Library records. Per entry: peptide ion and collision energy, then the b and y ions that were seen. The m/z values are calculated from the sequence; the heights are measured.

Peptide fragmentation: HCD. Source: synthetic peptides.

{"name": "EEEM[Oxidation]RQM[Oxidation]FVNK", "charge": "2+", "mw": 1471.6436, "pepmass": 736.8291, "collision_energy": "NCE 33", "mass_to_charge": [147.1128,259.0925,261.1557,360.2242,388.1351,483.6864,507.2926,543.2651,557.2206,607.7864,672.3077,691.2715,782.3865,819.3301,966.3655,1113.4340,1212.5023,1326.5453], "y": [333,86,999,210,49,111,123,86,62,86,62,49,37,49,123,111,210,86], "assignment": ["y1","b2","y2","y3","b3","b7^2","y4","y8^2","b8^2","y9^2","y10^2","b5","y6","b6","b7","b8","b9","b10"]}

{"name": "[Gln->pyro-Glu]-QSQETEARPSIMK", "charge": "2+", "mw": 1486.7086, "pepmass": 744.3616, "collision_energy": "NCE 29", "mass_to_charge": [147.1128,199.0713,278.1533,327.1299,391.2374,401.7338,456.1725,466.2551,478.2694,505.7305,516.7789,549.2465,557.2202,575.3221,581.3002,645.3295,686.2628,688.8456,731.4233,757.2999,802.4604,913.4010,931.5030,1032.5507,1097.4858,1161.5933,1210.5698,1341.6104], "y": [999,60,959,529,80,50,310,40,30,20,360,50,200,509,150,90,60,40,260,50,519,509,410,519,300,230,849,609], "assignment": ["y1","b2","y2","b3","y3","y7^2","b4","y8^2","y4","b9^2","y9^2","b10^2","b5","y5","y10^2","y11^2","b6","y12^2","y6","b7","y7","b8","y8","y9","b10","y10","b11","b12"]}

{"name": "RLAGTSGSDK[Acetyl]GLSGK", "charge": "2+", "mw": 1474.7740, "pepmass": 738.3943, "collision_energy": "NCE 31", "mass_to_charge": [147.1128,204.1343,291.1663,341.2296,404.2504,461.2718,508.2620,536.7727,631.3774,643.3522,730.3842,845.4112,890.4578,1015.5167,1072.5382,1185.6222,1272.6543,1319.6802,1329.6757], "y": [200,500,879,40,60,280,50,310,529,60,80,999,50,310,669,649,320,50,250], "assignment": ["y1","y2","y3","b3","y4","y5","b10^2","b11^2","y6","b7","b8","b9","y9","b10","b11","b12","b13","y14","b14"]}